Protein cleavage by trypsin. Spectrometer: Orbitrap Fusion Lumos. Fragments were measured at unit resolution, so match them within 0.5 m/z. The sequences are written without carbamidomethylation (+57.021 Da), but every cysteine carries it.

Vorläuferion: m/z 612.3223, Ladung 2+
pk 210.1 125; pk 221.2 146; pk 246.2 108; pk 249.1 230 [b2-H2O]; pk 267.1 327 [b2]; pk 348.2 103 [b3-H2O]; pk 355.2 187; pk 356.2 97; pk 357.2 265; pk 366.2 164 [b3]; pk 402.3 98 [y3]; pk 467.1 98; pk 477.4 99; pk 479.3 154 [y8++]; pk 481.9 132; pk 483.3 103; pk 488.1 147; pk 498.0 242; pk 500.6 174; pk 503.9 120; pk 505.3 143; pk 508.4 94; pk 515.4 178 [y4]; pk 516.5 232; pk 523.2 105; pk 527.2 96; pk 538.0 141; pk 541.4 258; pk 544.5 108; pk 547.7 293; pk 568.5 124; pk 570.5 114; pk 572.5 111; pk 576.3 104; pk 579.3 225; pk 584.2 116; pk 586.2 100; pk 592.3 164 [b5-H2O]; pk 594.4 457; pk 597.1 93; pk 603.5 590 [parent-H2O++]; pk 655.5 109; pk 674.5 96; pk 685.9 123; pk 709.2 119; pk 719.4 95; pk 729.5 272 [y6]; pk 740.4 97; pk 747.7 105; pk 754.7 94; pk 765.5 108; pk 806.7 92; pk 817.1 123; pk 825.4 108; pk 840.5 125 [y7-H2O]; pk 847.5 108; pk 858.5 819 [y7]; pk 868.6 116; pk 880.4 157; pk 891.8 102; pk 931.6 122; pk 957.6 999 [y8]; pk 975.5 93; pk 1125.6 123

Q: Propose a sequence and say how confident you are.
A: EHVEDVILNR (almost certain, 99%)